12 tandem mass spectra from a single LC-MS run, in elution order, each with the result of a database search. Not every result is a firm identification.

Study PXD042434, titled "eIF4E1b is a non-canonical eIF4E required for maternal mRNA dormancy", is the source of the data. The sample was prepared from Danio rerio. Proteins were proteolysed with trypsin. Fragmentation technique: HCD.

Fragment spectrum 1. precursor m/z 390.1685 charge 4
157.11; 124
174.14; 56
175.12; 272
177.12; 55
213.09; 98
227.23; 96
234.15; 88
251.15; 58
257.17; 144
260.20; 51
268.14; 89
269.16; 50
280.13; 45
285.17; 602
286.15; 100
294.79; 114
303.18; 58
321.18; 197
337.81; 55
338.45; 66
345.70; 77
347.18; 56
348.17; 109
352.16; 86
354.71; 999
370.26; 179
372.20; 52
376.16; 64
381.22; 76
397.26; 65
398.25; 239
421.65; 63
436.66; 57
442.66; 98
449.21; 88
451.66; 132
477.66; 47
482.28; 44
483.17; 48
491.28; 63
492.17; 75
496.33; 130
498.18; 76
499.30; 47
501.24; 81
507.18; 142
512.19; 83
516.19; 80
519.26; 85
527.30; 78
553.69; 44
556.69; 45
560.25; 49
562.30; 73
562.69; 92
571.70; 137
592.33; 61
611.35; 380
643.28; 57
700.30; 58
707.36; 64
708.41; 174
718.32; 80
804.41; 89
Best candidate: RQLEESEEESQR with a calcium ion in place of two protons (+37.947 Da); the site is not settled [90%]
Marked peaks: [(157.11, "y1-H2O"), (175.12, "y1"), (257.17, "a2"), (268.14, "b2-NH3"), (285.17, "b2"), (286.15, "y2-NH3"), (303.18, "y2"), (370.26, "a3"), (372.20, "y3-H2O"), (381.22, "b3-NH3"), (398.25, "b3"), (442.66, "y7-H2O 2+"), (451.66, "y7 2+"), (499.30, "a4"), (501.24, "y4-H2O"), (507.18, "y8-H2O 2+"), (516.19, "y8 2+"), (519.26, "y4"), (527.30, "b4"), (571.70, "y9-H2O 2+")]

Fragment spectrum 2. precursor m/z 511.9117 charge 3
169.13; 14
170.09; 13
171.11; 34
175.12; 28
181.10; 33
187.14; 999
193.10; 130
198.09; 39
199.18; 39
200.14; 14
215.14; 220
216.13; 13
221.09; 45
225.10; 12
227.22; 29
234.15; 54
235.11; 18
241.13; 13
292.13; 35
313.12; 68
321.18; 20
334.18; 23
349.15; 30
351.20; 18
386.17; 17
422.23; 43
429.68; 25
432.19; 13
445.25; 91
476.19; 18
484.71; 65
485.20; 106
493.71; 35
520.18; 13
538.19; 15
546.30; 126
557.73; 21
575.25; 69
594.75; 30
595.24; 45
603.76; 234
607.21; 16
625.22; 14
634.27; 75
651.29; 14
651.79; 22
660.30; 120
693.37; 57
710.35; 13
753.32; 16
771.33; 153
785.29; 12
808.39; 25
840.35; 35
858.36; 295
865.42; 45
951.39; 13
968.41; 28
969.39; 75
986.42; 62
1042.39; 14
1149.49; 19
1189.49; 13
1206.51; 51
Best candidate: TLIGYQSHD[-18.0106]DTSSK [45%] or TLIGYQSHDD[-18.0106]TSSK [45%] or something else [10%]
Too few site-determining ions to place the modification firmly.
Marked peaks (best match): [(171.11, "internal IG"), (187.14, "a2"), (193.10, "internal GY-CO"), (215.14, "b2"), (216.13, "y2-H2O"), (221.09, "internal GY"), (225.10, "internal SH"), (234.15, "y2"), (292.13, "internal YQ"), (321.18, "y3"), (334.18, "internal IGY"), (349.15, "internal GYQ"), (386.17, "y7 2+"), (422.23, "y4"), (429.68, "y8 2+"), (484.71, "y9-H2O 2+"), (485.20, "y9-NH3 2+"), (493.71, "y9 2+"), (575.25, "y10 2+"), (594.75, "y11-H2O 2+"), (595.24, "y11-NH3 2+"), (603.76, "y11 2+"), (634.27, "y6"), (651.29, "y12-H2O 2+"), (651.79, "y12-NH3 2+"), (660.30, "y12 2+"), (753.32, "y7-H2O"), (771.33, "y7"), (840.35, "y8-H2O"), (858.36, "y8"), (968.41, "y9-H2O"), (969.39, "y9-NH3"), (986.42, "y9"), (1149.49, "y10"), (1189.49, "y11-NH3"), (1206.51, "y11")]

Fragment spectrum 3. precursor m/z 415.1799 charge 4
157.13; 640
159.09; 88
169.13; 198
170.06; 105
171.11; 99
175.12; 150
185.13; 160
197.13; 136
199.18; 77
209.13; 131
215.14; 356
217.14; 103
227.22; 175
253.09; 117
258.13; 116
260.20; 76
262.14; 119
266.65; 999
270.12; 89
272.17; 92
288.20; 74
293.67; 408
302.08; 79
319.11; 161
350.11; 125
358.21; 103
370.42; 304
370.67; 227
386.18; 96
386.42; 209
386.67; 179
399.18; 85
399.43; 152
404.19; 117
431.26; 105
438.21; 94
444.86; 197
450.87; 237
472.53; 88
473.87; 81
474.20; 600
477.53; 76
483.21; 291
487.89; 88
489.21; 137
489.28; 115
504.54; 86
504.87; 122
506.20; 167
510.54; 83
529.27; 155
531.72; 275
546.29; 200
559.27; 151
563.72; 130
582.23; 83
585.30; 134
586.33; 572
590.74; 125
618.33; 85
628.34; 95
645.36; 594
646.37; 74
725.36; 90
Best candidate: unidentified

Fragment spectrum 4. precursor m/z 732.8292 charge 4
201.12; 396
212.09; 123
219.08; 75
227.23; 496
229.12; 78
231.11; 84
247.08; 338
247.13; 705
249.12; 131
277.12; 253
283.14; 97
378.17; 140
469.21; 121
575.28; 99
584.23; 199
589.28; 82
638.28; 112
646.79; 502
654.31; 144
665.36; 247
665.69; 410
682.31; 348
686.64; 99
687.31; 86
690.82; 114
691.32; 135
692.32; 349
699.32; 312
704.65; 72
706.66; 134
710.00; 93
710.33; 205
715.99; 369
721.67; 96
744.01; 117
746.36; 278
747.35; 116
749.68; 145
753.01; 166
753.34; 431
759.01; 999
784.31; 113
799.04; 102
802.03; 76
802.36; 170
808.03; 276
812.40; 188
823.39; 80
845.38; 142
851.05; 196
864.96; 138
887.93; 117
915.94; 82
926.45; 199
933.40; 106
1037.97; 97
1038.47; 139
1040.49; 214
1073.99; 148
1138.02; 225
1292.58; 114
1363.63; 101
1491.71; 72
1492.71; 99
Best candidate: RNEANNINNHDAKPGQ[+0.9840]GEDAQFEMDI [45%] or RNEANNINNHDAKPGQGEDAQ[+0.9840]FEMDI [30%] or RNEANNINNHDAKPGQGEDAQFEMDI as its M+1 isotope [10%]
Marked peaks (best match): [(219.08, "internal MD-CO"), (229.12, "y2-H2O"), (247.08, "internal MD"), (247.13, "y2"), (249.12, "internal FE-CO"), (277.12, "internal FE"), (378.17, "y3"), (589.28, "b10 2+"), (638.28, "b11-NH3 2+"), (646.79, "b11 2+"), (654.31, "b18 3+"), (682.31, "b12 2+"), (699.32, "b6"), (744.01, "y20 3+"), (746.36, "b13 2+"), (759.01, "b21 3+"), (808.03, "b22 3+"), (812.40, "b7"), (823.39, "b15 2+"), (851.05, "b23 3+"), (887.93, "b16 2+"), (926.45, "b8"), (1038.47, "b19 2+"), (1040.49, "b9"), (1073.99, "b20 2+"), (1138.02, "b21 2+"), (1292.58, "b11"), (1363.63, "b12"), (1491.71, "b13"), (1492.71, "b13 13C")]

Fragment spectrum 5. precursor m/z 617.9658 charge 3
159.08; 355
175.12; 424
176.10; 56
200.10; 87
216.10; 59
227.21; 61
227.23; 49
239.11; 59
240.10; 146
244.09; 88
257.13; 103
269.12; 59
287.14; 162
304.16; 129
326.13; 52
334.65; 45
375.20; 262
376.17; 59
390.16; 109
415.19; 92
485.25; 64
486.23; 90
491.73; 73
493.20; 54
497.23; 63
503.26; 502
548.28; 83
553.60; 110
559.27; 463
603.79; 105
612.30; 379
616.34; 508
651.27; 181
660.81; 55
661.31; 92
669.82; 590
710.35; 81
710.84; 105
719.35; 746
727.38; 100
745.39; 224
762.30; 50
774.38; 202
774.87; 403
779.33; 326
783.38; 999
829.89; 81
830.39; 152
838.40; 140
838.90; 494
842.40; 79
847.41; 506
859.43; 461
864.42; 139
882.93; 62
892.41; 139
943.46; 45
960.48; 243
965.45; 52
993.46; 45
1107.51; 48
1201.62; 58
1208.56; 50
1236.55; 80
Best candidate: SAQQVDQLTNELQAER with a sodium ion in place of a proton (+21.982 Da) (unlocalised) [90%]
Marked peaks: [(159.08, "b2"), (175.12, "y1"), (200.10, "internal AQ"), (216.10, "internal TN"), (244.09, "internal NE"), (257.13, "internal QQ"), (269.12, "b3-H2O"), (287.14, "b3"), (304.16, "y2"), (375.20, "y3"), (415.19, "b4"), (485.25, "y4-H2O"), (486.23, "y4-NH3"), (493.20, "internal QQVD[+21.9819]"), (497.23, "b5-NH3"), (503.26, "y4"), (616.34, "y5"), (651.27, "b6"), (660.81, "y11-H2O 2+"), (661.31, "y11-NH3 2+"), (669.82, "y11 2+"), (710.35, "y12-H2O 2+"), (710.84, "y12-NH3 2+"), (719.35, "y12 2+"), (727.38, "y6-H2O"), (745.39, "y6"), (762.30, "b7-NH3"), (774.38, "y13-H2O 2+"), (774.87, "y13-NH3 2+"), (779.33, "b7"), (783.38, "y13 2+"), (838.40, "y14-H2O 2+"), (838.90, "y14-NH3 2+"), (842.40, "y7-NH3"), (847.41, "y14 2+"), (859.43, "y7"), (864.42, "a8"), (882.93, "y15 2+"), (892.41, "b8"), (943.46, "y8-NH3"), (960.48, "y8"), (993.46, "b9"), (1107.51, "b10"), (1201.62, "y10"), (1208.56, "a11"), (1236.55, "b11")]

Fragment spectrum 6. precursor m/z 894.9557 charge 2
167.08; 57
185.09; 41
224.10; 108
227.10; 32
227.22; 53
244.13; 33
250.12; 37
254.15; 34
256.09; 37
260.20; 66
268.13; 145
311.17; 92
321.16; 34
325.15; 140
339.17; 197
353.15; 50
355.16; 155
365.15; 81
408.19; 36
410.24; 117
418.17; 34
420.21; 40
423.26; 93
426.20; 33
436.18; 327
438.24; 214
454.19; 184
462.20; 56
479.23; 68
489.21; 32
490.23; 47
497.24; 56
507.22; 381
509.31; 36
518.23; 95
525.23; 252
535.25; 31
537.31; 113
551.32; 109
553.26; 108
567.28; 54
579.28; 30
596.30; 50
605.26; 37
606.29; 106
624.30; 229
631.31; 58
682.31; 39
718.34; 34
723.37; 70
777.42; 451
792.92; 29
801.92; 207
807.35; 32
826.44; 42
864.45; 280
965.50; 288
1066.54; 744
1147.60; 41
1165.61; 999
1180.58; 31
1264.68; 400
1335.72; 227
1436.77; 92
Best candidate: ADS[-18.0106]PTAVVTTSPEQYIK [80%] or AD[-18.0106]SPTAVVTTSPEQYIK [5%] or something else [15%]
Too few site-determining ions to place the modification firmly.
Marked peaks (best match): [(167.08, "internal S[-18.0106]P"), (185.09, "internal SP"), (227.10, "internal PE"), (250.12, "internal S[-18.0106]PT-H2O"), (256.09, "b3"), (260.20, "y2"), (268.13, "internal S[-18.0106]PT"), (325.15, "a4"), (339.17, "internal S[-18.0106]PTA"), (353.15, "b4"), (355.16, "internal PEQ"), (423.26, "y3"), (426.20, "a5"), (436.18, "b5-H2O"), (454.19, "b5"), (497.24, "a6"), (507.22, "b6-H2O"), (518.23, "internal PEQY"), (525.23, "b6"), (551.32, "y4"), (596.30, "a7"), (606.29, "b7-H2O"), (624.30, "b7"), (631.31, "internal PEQYI"), (723.37, "b8"), (777.42, "y6"), (792.92, "y15-H2O 2+"), (801.92, "y15 2+"), (864.45, "y7"), (965.50, "y8"), (1066.54, "y9"), (1147.60, "y10-H2O"), (1165.61, "y10"), (1264.68, "y11"), (1335.72, "y12"), (1436.77, "y13")]

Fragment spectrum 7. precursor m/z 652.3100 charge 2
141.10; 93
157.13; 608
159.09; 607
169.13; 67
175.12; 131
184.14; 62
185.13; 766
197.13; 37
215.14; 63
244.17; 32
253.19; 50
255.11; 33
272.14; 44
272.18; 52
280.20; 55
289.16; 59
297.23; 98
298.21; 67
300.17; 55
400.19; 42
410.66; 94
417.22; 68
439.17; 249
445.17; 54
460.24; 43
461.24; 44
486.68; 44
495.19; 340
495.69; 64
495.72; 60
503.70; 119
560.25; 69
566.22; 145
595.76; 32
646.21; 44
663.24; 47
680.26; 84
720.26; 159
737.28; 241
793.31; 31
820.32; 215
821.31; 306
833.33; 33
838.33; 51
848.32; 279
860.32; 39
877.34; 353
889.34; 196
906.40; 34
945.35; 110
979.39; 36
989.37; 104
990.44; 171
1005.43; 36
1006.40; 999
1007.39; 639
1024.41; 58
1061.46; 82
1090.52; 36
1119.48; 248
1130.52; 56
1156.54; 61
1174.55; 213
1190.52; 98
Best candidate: IAIWT[-18.0106]GNC[+45.9877]QNR [40%] or something else [60%]
Marked peaks: [(157.13, "a2"), (159.09, "Imm-W"), (175.12, "y1"), (185.13, "b2"), (255.11, "internal T[-18.0106]GN"), (272.14, "y2-NH3"), (272.18, "internal IW-CO"), (280.20, "b3-H2O"), (289.16, "y2"), (298.21, "b3"), (300.17, "internal IW"), (400.19, "y3-NH3"), (410.66, "y7 2+"), (417.22, "y3"), (495.19, "y8-NH3 2+"), (503.70, "y8 2+"), (560.25, "y9 2+"), (566.22, "y4"), (595.76, "y10 2+"), (663.24, "y5-NH3"), (680.26, "y5"), (720.26, "y6-NH3"), (737.28, "y6"), (820.32, "y7"), (989.37, "y8-NH3"), (1006.40, "y8"), (1119.48, "y9"), (1190.52, "y10")]

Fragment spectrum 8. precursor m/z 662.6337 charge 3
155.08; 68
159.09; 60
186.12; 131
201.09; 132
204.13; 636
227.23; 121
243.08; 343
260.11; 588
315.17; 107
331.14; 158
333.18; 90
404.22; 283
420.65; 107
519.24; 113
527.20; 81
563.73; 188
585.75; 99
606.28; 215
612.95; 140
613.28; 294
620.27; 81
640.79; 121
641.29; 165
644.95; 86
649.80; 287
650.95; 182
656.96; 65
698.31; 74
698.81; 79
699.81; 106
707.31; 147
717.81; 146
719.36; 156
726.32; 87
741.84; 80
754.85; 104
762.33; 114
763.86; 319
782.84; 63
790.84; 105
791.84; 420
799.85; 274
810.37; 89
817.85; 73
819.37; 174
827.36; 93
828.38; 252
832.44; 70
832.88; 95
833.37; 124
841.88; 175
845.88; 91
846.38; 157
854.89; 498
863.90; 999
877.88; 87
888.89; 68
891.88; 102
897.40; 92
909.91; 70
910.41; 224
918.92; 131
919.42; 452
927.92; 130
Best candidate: MQAELDNVNTLLSDAEGK with a calcium ion in place of two protons (+37.947 Da) (unlocalised) [90%]
Marked peaks: [(186.12, "y2-H2O"), (201.09, "internal AE"), (204.13, "y2"), (243.08, "b2-NH3"), (260.11, "b2"), (315.17, "y3-H2O"), (331.14, "b3"), (333.18, "y3"), (404.22, "y4"), (519.24, "y5"), (606.28, "y6"), (656.96, "prec-NH3 3+"), (698.31, "y13-H2O 2+"), (698.81, "y13-H2O 2+ 13C"), (707.31, "y13 2+"), (719.36, "y7"), (754.85, "y14-H2O 2+"), (763.86, "y14 2+"), (819.37, "y15-H2O 2+"), (828.38, "y15 2+"), (832.44, "y8"), (854.89, "y16-H2O 2+"), (863.90, "y16 2+"), (918.92, "y17-H2O 2+"), (919.42, "y17-NH3 2+"), (927.92, "y17 2+")]

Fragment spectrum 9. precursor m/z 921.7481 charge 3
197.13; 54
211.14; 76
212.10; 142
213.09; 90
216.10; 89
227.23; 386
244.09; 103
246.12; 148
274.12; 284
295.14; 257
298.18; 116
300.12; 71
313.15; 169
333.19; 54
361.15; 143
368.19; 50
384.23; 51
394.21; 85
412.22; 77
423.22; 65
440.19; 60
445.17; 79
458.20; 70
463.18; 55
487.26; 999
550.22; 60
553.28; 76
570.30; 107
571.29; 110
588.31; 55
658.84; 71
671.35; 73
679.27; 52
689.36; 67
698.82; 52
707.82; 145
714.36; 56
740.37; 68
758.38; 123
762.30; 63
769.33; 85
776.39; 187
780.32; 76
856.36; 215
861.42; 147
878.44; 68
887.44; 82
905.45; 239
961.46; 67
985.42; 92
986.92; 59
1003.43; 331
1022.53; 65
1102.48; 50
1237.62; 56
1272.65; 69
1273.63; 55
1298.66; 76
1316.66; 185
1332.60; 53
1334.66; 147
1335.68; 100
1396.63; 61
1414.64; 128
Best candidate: SWSPLPDSYSQTPGGTVFSTT[+79.9663]PGGTR [45%] or SWSPLPDSYSQTPGGTVFST[+79.9663]TPGGTR [30%] or SWSPLPDSYSQTPGGTVFS[+79.9663]TTPGGTR [15%]
Too few site-determining ions to place the modification firmly.
Marked peaks (best match): [(211.14, "internal PL"), (212.10, "internal PGG"), (213.09, "internal PD"), (216.10, "internal SQ"), (246.12, "a2"), (274.12, "b2"), (298.18, "internal SPL"), (300.12, "internal PDS"), (313.15, "internal TPGG"), (333.19, "y3"), (361.15, "b3"), (412.22, "internal PGGTV"), (423.22, "internal PLPD"), (440.19, "b4-H2O"), (458.20, "b4"), (463.18, "internal PDSY"), (487.26, "y5"), (550.22, "internal PDSYS"), (553.28, "b5-H2O"), (570.30, "y6-H3PO4"), (571.29, "b5"), (658.84, "y14-H3PO4 2+"), (671.35, "y7-H3PO4"), (698.82, "y14-H2O 2+"), (707.82, "y14 2+"), (758.38, "y8-H3PO4"), (769.33, "y7"), (856.36, "y8"), (905.45, "y9-H3PO4"), (985.42, "y9-H2O"), (1003.43, "y9"), (1316.66, "y14-H3PO4"), (1396.63, "y14-H2O"), (1414.64, "y14")]

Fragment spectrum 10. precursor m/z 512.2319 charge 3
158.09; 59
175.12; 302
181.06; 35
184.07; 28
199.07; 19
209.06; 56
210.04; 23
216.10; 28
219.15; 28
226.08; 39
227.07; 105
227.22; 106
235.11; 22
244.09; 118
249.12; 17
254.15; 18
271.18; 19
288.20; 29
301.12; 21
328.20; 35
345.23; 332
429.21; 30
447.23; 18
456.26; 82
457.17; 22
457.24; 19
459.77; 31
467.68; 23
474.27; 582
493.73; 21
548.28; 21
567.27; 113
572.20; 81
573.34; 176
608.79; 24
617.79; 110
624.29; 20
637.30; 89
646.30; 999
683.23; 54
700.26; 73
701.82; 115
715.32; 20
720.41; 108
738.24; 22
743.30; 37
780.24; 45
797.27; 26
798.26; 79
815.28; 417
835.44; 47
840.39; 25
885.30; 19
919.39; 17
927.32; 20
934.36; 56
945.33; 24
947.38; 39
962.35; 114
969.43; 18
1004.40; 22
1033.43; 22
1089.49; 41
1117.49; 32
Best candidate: DQGTFEDFVEGLR, carrying a sodium ion in place of a proton (+21.982 Da) at an undetermined site [90%]
Marked peaks: [(158.09, "y1-NH3"), (175.12, "y1"), (216.10, "a2"), (226.08, "b2-H2O"), (227.07, "b2-NH3"), (244.09, "b2"), (249.12, "internal TF"), (271.18, "y2-NH3"), (288.20, "y2"), (301.12, "b3"), (328.20, "y3-NH3"), (345.23, "y3"), (456.26, "y4-H2O"), (457.17, "internal GTFE[+21.9819]"), (457.24, "y4-NH3"), (474.27, "y4"), (493.73, "y8 2+"), (567.27, "y9 2+"), (573.34, "y5"), (608.79, "y10-H2O 2+"), (617.79, "y10 2+"), (637.30, "y11-H2O 2+"), (646.30, "y11 2+"), (683.23, "b6-NH3"), (700.26, "b6"), (701.82, "y12-NH3 2+"), (720.41, "y6"), (797.27, "b7-H2O"), (798.26, "b7-NH3"), (815.28, "b7"), (835.44, "y7"), (934.36, "a8"), (945.33, "b8-NH3"), (962.35, "b8"), (969.43, "y8-NH3")]

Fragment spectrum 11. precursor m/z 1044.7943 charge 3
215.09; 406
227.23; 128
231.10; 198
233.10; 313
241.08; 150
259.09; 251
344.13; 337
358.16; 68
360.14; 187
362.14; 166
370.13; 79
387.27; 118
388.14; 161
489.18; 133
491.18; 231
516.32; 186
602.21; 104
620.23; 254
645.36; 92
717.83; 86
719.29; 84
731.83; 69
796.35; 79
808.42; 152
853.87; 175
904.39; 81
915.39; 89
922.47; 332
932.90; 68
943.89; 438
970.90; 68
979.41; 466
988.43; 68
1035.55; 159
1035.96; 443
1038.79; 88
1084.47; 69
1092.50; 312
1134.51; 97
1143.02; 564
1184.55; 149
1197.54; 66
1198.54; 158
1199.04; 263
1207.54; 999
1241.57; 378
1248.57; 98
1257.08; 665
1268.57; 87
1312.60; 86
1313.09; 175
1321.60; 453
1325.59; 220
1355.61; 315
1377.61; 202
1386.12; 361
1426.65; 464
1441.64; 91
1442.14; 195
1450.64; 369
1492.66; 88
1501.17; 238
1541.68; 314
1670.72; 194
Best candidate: no confident match

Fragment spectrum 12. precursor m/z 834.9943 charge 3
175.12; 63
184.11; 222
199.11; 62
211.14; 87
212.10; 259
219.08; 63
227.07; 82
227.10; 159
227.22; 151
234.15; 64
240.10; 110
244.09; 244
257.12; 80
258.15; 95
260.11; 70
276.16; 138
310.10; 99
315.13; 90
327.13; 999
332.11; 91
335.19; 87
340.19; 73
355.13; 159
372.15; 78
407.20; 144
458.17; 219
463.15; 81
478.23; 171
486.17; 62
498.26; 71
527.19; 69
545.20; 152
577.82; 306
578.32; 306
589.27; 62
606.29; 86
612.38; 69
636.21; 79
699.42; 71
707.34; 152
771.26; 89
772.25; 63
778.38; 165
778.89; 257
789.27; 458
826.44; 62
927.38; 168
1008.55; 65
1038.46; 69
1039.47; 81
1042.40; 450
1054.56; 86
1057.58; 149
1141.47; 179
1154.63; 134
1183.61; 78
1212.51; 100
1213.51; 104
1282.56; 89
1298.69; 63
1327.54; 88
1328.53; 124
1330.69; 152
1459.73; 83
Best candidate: [+26.0157]-NADMSEDMQQDAVDC[+45.9877]ATQAMEK [40%] or something else [60%]
Marked peaks: [(184.11, "a2"), (212.10, "b2"), (219.08, "internal MS"), (244.09, "internal QD"), (257.12, "internal QQ"), (258.15, "y2-H2O"), (260.11, "internal MQ"), (276.16, "y2"), (310.10, "b3-NH3"), (315.13, "internal QDA"), (327.13, "b3"), (332.11, "internal SED"), (372.15, "internal QQD"), (407.20, "y3"), (458.17, "b4"), (463.15, "internal DMSE"), (478.23, "y4"), (527.19, "b5-H2O"), (545.20, "b5"), (589.27, "y5-NH3"), (606.29, "y5"), (707.34, "y6"), (771.26, "b7-H2O"), (772.25, "b7-NH3"), (778.38, "y7"), (789.27, "b7"), (927.38, "y8"), (1042.40, "y9"), (1141.47, "y10"), (1212.51, "y11"), (1213.51, "y11 13C"), (1327.54, "y12")]